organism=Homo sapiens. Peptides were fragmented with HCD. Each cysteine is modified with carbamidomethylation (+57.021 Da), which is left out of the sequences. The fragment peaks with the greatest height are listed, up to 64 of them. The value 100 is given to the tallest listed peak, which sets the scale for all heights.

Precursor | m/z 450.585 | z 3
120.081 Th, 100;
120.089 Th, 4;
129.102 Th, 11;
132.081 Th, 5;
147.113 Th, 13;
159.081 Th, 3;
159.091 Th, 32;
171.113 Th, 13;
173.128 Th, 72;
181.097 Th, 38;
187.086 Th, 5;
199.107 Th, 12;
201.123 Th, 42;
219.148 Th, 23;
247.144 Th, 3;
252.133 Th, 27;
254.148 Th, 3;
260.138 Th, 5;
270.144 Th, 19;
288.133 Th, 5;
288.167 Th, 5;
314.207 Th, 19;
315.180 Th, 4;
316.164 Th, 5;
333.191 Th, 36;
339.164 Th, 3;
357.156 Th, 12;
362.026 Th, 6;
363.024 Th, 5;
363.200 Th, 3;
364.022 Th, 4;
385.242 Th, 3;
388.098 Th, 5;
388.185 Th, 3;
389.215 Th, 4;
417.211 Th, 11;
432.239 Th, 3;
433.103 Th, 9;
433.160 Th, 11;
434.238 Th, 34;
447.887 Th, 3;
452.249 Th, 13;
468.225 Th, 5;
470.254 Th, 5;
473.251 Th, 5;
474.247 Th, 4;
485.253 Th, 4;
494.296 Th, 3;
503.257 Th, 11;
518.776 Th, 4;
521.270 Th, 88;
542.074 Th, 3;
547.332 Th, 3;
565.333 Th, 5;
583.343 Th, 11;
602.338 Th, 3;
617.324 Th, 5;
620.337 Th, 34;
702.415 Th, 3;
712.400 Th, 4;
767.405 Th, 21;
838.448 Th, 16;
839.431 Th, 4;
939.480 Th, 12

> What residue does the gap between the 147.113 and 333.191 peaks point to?
The match is tryptophan (W): gap 186.078, residue mass 186.079.

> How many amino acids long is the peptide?
12 amino acid residues.

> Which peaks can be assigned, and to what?
147.113 (y(1)), 333.191 (y(2)), 434.238 (y(3)), 521.270 (y(4)), 620.337 (y(5)), 767.405 (y(6)), 838.448 (y(7)), 939.480 (y(8)), 470.254 (y(8) 2+), 518.776 (y(9) 2+), 201.123 (b(2)), 314.207 (b(3)), 583.343 (b(6)), 129.102 (y(1)-H2O), 315.180 (y(2)-H2O), 316.164 (y(2)-NH3), 417.211 (y(3)-NH3), 503.257 (y(4)-H2O), 252.133 (y(4)-H2O 2+), 494.296 (b(5)-H2O), 565.333 (b(6)-H2O), 712.400 (b(7)-H2O), 173.128 (a(2)), 171.113 (PT-CO internal), 181.097 (PT-H2O internal), 199.107 (PT internal), 219.148 (FV-CO internal), 247.144 (FV internal), 260.138 (TW-CO internal), 270.144 (PTA internal), 288.133 (TW internal), 120.081 (immonium F), 159.091 (immonium W)

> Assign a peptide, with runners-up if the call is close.
SLIPTAFVSTWK
Assignment confidence: confident, 99%

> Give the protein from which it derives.
Ectoderm-neural cortex protein 1 (ENC1, O14682), residues 574 to 585 (shared; other genes: 1).